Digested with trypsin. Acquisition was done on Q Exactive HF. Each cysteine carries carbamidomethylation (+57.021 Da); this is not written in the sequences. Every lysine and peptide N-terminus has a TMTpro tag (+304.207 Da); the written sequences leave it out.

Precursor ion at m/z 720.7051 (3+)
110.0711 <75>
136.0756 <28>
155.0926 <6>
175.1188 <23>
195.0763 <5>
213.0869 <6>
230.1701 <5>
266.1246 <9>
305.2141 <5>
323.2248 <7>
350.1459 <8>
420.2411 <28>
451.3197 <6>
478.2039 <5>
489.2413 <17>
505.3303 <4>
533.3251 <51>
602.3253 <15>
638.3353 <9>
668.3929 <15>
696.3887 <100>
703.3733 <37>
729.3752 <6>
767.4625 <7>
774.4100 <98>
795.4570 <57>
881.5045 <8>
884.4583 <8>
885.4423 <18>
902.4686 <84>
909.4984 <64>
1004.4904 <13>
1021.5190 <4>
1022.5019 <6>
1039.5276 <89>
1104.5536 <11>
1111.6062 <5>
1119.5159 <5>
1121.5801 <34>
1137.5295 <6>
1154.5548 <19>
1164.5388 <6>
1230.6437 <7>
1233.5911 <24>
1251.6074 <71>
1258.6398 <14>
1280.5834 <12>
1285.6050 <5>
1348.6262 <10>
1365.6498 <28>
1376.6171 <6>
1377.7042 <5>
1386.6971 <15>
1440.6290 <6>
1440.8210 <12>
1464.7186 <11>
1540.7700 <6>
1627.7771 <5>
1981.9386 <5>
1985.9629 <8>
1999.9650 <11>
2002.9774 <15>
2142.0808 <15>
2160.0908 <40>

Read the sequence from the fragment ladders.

Precursor m/z = 720.7051, charge = 3+, neutral mass = 2159.093 Da.

Here is the y series, read from the C-terminus and starting from water plus a proton (19.018):
y1 175.1188: +156.1010 = R
y? 489.2413: +314.1225 = a gap that fits Q + W (order open)
y? 602.3253: +113.0840 = L/I
y? 703.3733: +101.0480 = T
y? 774.4100: +71.0367 = A
y? 902.4686: +128.0586 = Q
y? 1039.5276: +137.0590 = H
y? 1154.5548: +115.0272 = possibly D
y? 1251.6074: +97.0526 = P
y? 1365.6498: +114.0424 = N
y? 1464.7186: +99.0688 = V
y? 1627.7771: +163.0585 = Y
From the last y ion to the intact peptide (MH+): 532.32 = a gap that fits D + L/I, or E + V, after taking off the terminal +304.21 (order open)

b ladder (N-terminus first), start = proton (1.007):
b1 420.2411: +419.2338 = D with the terminal +304.21
b2 533.3251: +113.0840 = L/I
b3 696.3887: +163.0636 = Y
b4 795.4570: +99.0683 = V
b5 909.4984: +114.0414 = N
b7 1121.5801: +212.0817 = a gap that fits D + P (order open)
b8 1258.6398: +137.0597 = H
b9 1386.6971: +128.0573 = Q

So far the sequence reads DLYVNP[115.0272]HQATL[314.1225]R, with masses in place of the unread parts. Mass does not tell L from I, so L stands for either.

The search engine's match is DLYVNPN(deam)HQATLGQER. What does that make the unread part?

115.0272 Da is N(deam), whose residues add up to 115.027.
314.1225 Da is GQE, whose residues add up to 314.123.
Calculated mass 2159.093 Da; observed 2159.093 Da.

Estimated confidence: 0.99
Ion assignments:
imm. H	110.07
imm. Y	136.08
y1	175.12
PN(deam) internal	213.09
HQ internal	266.12
intact tag	305.21
PN(deam)H internal	350.15
b1	420.24
PN(deam)HQ internal	478.20
y4	489.24
a2	505.33
b2	533.33
y5	602.33
a3	668.39
b3	696.39
y6	703.37
b10++	729.38
a4	767.46
y7	774.41
b4	795.46
a5	881.50
y8-H2O	884.46
y8-NH3	885.44
y8	902.47
b5	909.50
y9-H2O	1021.52
y9-NH3	1022.50
y9	1039.53
b7-NH3	1104.55
b7	1121.58
y10-NH3	1137.53
y10	1154.55
a8	1230.64
y11-H2O	1233.59
y11	1251.61
b8	1258.64
y12-NH3	1348.63
y12	1365.65
b9	1386.70
y13	1464.72
b11-H2O	1540.77
y14	1627.78
precursor	2160.09